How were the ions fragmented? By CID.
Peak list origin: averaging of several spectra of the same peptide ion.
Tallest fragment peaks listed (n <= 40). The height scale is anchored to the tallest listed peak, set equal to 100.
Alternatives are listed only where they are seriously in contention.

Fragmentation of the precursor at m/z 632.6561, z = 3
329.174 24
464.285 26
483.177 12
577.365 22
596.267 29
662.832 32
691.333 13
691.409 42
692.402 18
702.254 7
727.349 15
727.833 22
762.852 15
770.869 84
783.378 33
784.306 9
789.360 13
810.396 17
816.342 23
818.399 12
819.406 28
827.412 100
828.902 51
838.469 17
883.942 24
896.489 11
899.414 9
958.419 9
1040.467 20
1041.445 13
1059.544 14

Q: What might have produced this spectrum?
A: {"ELLSEHEYGFNIGIFK": "almost certain"}

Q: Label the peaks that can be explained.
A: y14²⁺ at 827.412; y13²⁺ at 770.869; y6 at 691.409; y11²⁺ at 662.832; y4 at 464.285; y15²⁺ at 883.942; y5 at 577.365; b9-H2O at 1040.467; y6 13C at 692.402; y7 at 838.469; y12²⁺ at 727.349; b6-H2O at 691.333; y14-H2O²⁺ at 818.399; internal-SEHE at 483.177

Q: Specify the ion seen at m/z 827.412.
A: Peak at m/z 827.412, assigned y14²⁺: the last 14 residues (LSEHEYGFNIGIFK), charge 2+.

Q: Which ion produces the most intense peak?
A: The m/z 827.412 peak is y14²⁺, meaning the last 14 residues (LSEHEYGFNIGIFK), charge 2+.

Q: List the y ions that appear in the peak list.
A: y4, y5, y6, y7, y11, y12, y13, y14 and y15.